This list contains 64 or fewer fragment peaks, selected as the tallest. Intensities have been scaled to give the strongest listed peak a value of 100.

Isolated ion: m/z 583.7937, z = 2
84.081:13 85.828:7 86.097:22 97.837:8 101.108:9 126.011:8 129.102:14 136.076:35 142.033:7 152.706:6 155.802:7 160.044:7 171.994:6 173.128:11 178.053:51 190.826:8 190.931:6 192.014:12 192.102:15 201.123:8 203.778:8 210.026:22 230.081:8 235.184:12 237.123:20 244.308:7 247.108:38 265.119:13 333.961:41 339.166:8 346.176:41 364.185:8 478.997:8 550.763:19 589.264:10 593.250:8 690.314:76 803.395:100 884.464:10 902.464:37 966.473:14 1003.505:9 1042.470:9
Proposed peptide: YTVLTE(+57.02)NNR, probability 0.75 or anything else, probability 0.25
Peak annotations: 86.097 [imm. L/I]; 136.076 [imm. Y]; 173.128 [int TV-CO]; 201.123 [int TV]; 237.123 [a2]; 247.108 [b2-H2O]; 265.119 [b2]; 346.176 [b3-H2O]; 364.185 [b3]; 589.264 [y4]; 690.314 [y5]; 803.395 [y6]; 884.464 [y7-H2O]; 902.464 [y7]; 1003.505 [y8]

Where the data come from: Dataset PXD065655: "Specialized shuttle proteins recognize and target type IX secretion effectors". Material from Flavobacterium johnsoniae was analysed. Sample details: strain: CJ1827 (streptomycin-resistant derivative of ATCC 17061); material: cell lysate; medium: Casitone Yeast Extract (CYE); extract: anti-GFP co-immunoprecipitation after DSSO cross-linking. Proteins were proteolysed with trypsin. What were the spectra measured on? Q Exactive Plus. Fragment peaks have been charge-reduced to 1+ wherever their charge could be determined.